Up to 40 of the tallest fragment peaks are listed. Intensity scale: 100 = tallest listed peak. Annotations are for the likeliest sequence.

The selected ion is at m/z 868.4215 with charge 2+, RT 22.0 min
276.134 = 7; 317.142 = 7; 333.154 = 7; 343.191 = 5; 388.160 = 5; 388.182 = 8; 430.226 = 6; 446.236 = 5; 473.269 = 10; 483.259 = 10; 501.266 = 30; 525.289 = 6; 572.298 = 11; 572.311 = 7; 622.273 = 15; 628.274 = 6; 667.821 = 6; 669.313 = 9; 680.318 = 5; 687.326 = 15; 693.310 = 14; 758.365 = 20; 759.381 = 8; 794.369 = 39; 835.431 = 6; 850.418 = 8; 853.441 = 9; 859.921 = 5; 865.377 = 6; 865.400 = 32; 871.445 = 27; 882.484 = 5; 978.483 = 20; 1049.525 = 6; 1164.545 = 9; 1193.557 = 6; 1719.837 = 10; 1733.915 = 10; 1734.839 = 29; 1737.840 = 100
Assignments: 622.273 y5 | 693.310 y6 +A | 794.369 y7 +T | 865.400 y8 +A | 978.483 y9 +L | 1049.525 y10 +A | 1164.545 y11 +D | 317.142 b4 | 388.182 b5 +A | 501.266 b6 +L | 572.298 b7 +A | 687.326 b8 +D | 758.365 b9 +A | 871.445 b10 +L | 483.259 b6-H2O | 669.313 b8-H2O | 853.441 b10-H2O | 473.269 a6 | 859.921 prec-NH3^2 | 388.160 int(AGC[+57.0215]V)
Ranked matches:
1. ASSAALADALATAGC[+57.0215]VMR (0.99)
Chemical formula: C70H122N22O25S2
Calculated mass: 1734.8393 Da
Backbone bonds with an ion: 10 of 17
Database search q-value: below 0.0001
Species: Akkermansia muciniphila
Precursor neutral mass: 1734.828 Da
Residues the ladder does not order: A1-A4, G14-R18

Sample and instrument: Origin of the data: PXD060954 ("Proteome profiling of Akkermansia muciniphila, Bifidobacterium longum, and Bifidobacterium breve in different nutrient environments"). Sample organism: Akkermansia muciniphila ATCC BAA-835. Sample conditions: strain: ATCC BAA-835; treatment: monoculture; medium: BHI base medium; material: cell pellet; time: 24 h. Proteins were digested with trypsin. Measurements were performed with timsTOF Pro as the instrument.